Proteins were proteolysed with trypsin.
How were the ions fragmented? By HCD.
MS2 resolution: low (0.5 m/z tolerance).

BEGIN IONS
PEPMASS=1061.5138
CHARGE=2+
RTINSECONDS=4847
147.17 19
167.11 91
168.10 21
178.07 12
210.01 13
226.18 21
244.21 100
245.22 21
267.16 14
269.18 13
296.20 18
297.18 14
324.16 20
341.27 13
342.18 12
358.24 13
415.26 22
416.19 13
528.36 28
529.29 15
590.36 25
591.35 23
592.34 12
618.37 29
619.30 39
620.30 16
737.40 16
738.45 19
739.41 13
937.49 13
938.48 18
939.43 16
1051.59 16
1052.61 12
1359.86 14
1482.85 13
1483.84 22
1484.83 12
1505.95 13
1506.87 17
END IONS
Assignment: FFEH(+57.02)FGDLSSADAILGNPK - speculative, 15%; (+57.02)-FFEHFGDLSSADAILGNPK - speculative, 15%; FFE(+57.02)HFGDLSSADAILGNPK - speculative, 5%; other - fair, 65%
Measured neutral mass: 2121.013 Da
Peak annotations (top candidate): 147.17 = y1, 226.18 = y2-H2O, 244.21 = y2, 267.16 = a2, 341.27 = y3-NH3, 358.24 = y3, 415.26 = y4, 528.36 = y5, 590.36 = a4, 618.37 = b4, 737.40 = a5, 937.49 = b7